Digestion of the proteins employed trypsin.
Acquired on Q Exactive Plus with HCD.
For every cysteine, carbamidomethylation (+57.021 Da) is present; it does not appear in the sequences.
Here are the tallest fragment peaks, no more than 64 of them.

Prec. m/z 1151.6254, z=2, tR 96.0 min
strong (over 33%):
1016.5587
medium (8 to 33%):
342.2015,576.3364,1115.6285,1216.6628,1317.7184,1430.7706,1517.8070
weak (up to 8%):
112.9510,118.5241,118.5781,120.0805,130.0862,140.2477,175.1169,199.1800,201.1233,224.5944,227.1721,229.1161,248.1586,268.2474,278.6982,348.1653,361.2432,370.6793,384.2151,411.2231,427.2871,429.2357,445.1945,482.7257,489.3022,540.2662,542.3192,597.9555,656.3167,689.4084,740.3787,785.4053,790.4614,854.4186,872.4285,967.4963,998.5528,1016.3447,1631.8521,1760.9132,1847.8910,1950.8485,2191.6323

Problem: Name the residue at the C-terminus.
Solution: Lysine, symbol K.

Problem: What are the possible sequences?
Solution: ILDLSENSLTTVPETLSQLTK
P(correct): 95%
Could also be: nothing close

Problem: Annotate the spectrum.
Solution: 248.1586 [y2], 361.2432 [y3], 489.3022 [y4], 576.3364 [y5], 689.4084 [y6], 790.4614 [y7], 1016.5587 [y9], 1115.6285 [y10], 1216.6628 [y11], 1317.7184 [y12], 1760.9132 [y16], 227.1721 [b2], 342.2015 [b3], 542.3192 [b5], 785.4053 [b7], 872.4285 [b8], 130.0862 [y1-NH3], 998.5528 [y9-H2O], 854.4186 [b8-H2O], 967.4963 [b9-H2O], 199.1800 [a2], 201.1233 [int LS], 229.1161 [int LD], 429.2357 [int LDLS]